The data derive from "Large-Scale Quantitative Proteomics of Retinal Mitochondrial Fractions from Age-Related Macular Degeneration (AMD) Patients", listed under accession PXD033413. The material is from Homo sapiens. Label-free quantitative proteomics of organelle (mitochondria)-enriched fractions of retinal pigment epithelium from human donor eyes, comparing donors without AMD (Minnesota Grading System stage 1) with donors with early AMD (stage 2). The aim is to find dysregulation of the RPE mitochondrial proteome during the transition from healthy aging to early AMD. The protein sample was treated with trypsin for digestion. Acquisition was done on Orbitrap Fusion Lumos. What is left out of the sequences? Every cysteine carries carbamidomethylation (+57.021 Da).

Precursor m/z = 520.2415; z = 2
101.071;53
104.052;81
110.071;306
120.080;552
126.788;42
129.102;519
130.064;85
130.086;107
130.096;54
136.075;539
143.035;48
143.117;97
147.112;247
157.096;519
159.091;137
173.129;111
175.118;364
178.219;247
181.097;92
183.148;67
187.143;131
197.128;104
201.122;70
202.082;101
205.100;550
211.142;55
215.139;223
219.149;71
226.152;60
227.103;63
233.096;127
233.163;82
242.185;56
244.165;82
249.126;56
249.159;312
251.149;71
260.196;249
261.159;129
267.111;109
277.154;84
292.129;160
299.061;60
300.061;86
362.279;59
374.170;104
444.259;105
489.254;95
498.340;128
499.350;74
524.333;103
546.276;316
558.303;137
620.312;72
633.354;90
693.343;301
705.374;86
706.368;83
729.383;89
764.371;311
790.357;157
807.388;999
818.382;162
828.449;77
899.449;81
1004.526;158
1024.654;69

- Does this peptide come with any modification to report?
  No, none.

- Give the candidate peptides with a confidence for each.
  TMNFGWQR - 0.99

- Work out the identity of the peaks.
  807.388 (y_6+); 120.080 (F immonium); 205.100 (a_2+); 175.118 (y_1+); 546.276 (y_4+); 693.343 (y_5+); 790.357 (y_6-NH3+); 159.091 (W immonium); 233.096 (b_2+); 489.254 (y_3+); 104.052 (M immonium); 101.071 (Q immonium)

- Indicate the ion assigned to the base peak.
  mz=807.388; ion=y_6+; description=the last 6 residues (NFGWQR), charge 1+

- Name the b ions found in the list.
  b2.